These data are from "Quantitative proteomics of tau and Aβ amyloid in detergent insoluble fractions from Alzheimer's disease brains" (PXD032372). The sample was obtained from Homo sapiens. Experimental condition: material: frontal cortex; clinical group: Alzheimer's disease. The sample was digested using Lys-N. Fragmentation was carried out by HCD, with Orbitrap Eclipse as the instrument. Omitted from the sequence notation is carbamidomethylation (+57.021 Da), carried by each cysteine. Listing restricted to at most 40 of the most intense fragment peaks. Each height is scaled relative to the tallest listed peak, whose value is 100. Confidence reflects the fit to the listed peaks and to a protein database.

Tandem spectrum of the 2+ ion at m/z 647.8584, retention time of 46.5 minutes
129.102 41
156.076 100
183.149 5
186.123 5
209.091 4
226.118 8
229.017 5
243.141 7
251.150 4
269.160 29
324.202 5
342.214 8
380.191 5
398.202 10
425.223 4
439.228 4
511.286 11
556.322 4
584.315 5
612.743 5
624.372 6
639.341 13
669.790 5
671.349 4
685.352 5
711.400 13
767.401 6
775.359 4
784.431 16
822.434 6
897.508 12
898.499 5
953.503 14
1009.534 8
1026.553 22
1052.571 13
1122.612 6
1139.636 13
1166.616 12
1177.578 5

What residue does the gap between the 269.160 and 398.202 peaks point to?
Measured gap 129.042 versus residue mass 129.043: a match to glutamate (E).

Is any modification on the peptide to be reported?
The answer is no.

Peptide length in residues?
The peptide is 11 residues long.

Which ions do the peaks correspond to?
| m/z | ion |
|---|---|
| 156.076 | y1 |
| 269.160 | y2 |
| 398.202 | y3 |
| 511.286 | y4 |
| 624.372 | y5 |
| 711.400 | y6 |
| 953.503 | y8 |
| 1052.571 | y9 |
| 1166.616 | y10 |
| 243.141 | b2 |
| 342.214 | b3 |
| 584.315 | b5 |
| 671.349 | b6 |
| 784.431 | b7 |
| 897.508 | b8 |
| 1026.553 | b9 |
| 1139.636 | b10 |
| 251.150 | y2-H2O |
| 380.191 | y3-H2O |
| 822.434 | y7-NH3 |
| 226.118 | b2-NH3 |
| 324.202 | b3-H2O |
| 439.228 | b4-NH3 |
| 767.401 | b7-NH3 |
| 1009.534 | b9-NH3 |
| 1122.612 | b10-NH3 |
| 556.322 | a5 |
| 639.341 | prec-NH3++ |

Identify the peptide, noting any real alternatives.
{"KNVNQSLLELH": "high"}